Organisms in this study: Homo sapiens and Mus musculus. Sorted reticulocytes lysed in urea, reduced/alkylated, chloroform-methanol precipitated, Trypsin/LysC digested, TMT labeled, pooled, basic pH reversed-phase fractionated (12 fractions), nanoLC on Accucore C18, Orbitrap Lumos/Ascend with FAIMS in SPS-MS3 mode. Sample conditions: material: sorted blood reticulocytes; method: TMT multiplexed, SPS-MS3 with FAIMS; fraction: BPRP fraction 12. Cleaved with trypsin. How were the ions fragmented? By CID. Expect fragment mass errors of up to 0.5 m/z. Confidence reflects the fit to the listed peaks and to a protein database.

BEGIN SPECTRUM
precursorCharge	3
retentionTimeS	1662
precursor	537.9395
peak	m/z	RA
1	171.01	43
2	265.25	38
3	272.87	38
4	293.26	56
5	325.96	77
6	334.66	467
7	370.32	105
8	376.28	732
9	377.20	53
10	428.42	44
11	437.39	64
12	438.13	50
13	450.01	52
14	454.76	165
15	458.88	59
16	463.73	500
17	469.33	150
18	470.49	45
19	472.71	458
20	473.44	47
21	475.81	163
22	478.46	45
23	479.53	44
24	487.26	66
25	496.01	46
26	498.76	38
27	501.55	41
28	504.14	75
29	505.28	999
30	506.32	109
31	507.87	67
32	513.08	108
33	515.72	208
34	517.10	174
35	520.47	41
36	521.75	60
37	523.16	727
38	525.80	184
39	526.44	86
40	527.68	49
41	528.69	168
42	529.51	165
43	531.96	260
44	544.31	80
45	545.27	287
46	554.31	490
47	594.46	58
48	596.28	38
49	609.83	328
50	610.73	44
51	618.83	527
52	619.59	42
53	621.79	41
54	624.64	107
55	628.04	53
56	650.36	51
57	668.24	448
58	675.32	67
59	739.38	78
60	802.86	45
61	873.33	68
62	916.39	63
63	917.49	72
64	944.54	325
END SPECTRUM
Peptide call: TMHFGTPTAYEK[TMT6plex] - 99%
PTMs: a TMT 6/10/11-plex tag on K12; Formula: C70[13C]4H111N16[15N]O21S; Bonds covered: 7 of 11; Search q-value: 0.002; Measured neutral mass: 1610.797 Da; Residues the ladder does not order: T1-H3, G5-T6, P7-T8
Fragment matches:
334.66: y3^2+
370.32: b3 or y4^2+
376.28: y1
377.20: y1 13C
437.39: b8^2+
454.76: y10-H2O^3+
463.73: b9-H2O^2+
469.33: y6^2+
472.71: b9^2+
487.26: y2-H2O
505.28: y2
506.32: y2 13C
517.10: b4
531.96: parent-H2O^3+
545.27: b10-H2O^2+
554.31: b10^2+
609.83: b11-H2O^2+
618.83: b11^2+
621.79: y9^2+
650.36: y3-H2O
668.24: y3
675.32: b6
739.38: y4
873.33: b8
944.54: b9